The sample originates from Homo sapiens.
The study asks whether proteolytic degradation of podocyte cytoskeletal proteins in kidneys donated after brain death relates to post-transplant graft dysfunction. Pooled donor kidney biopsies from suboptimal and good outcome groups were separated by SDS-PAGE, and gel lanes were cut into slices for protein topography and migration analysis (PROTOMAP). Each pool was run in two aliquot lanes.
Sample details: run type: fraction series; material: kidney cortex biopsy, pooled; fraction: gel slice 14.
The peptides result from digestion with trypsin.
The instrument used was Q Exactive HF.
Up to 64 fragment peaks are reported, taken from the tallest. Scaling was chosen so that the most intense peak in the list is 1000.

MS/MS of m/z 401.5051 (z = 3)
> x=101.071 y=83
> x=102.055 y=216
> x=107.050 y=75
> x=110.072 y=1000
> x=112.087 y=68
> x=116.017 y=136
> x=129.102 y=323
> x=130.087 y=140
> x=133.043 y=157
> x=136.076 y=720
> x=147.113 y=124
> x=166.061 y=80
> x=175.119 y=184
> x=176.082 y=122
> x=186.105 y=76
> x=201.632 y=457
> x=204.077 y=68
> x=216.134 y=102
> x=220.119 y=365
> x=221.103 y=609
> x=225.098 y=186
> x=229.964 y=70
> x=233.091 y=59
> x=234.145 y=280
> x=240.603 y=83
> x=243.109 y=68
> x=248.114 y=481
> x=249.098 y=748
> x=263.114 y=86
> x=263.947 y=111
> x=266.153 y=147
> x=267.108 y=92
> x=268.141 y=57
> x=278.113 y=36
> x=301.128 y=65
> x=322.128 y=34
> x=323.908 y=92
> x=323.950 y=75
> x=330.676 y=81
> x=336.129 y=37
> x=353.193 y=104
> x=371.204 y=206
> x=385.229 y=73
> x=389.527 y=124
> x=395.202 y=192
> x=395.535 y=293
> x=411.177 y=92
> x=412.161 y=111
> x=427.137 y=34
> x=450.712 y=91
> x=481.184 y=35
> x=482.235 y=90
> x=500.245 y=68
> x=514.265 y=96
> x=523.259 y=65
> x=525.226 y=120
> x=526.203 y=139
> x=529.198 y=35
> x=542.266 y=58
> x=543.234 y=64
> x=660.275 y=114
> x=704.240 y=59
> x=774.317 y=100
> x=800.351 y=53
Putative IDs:
#1 QHYNC(+57.02)EHSK, probability 0.99
Mods: carbamidomethylation on C5; Formula: C49H71N17O17S; Calculated monoisotopic mass: 1201.4935 Da; Bond coverage: 6 of 8; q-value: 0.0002; Measured neutral mass: 1201.493 Da
What each peak is:
110.07: imm. H
249.10: b(2)-NH3
136.08: imm. Y
248.11: b(2)-H2O
129.10: y(1)-H2O
234.15: y(2)
102.06: imm. E
371.20: y(3)
225.10: internal HS
133.04: imm. C(cam)
130.09: y(1)-NH3
526.20: b(4)-NH3
147.11: y(1)
525.23: b(4)-H2O
660.28: y(5)
412.16: b(3)-NH3
353.19: y(3)-H2O
216.13: y(2)-H2O
774.32: y(6)
411.18: b(3)-H2O
267.11: internal EH
482.24: y(4)-H2O
263.11: b(4)-H2O²⁺
101.07: a(1)
186.11: y(3)²⁺
500.25: y(4)
301.13: internal HY
543.23: b(4)
278.11: internal YN
322.13: y(5)-NH3²⁺
427.14: internal C(+57.02)EH